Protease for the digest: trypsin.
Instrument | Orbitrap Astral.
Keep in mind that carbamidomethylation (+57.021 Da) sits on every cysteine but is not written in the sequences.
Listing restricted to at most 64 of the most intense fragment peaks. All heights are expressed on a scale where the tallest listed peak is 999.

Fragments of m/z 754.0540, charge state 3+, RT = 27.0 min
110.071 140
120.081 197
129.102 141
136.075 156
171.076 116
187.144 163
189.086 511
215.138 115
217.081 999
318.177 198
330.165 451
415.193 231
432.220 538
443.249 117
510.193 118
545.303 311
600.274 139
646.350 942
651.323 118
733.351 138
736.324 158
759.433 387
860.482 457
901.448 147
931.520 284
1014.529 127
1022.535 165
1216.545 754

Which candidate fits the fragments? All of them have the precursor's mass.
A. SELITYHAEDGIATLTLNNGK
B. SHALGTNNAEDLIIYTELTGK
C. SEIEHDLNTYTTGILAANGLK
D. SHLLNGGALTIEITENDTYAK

Choose A, SELITYHAEDGIATLTLNNGK. The matched b and y ions number 12 for A, 0 for B, 3 for C and 0 for D.

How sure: near certain, 99%
Marked peaks: 110.07 [immonium H] | 129.10 [y1-H2O] | 136.08 [immonium Y] | 187.14 [internal IT-CO] | 189.09 [a2] | 215.14 [internal IT] | 217.08 [b2] | 318.18 [y3] | 330.17 [b3] | 415.19 [y4-NH3] | 432.22 [y4] | 443.25 [b4] | 545.30 [y5] | 646.35 [y6] | 759.43 [y7] | 860.48 [y8] | 931.52 [y9] | 1022.54 [y19++] | 1216.55 [b11]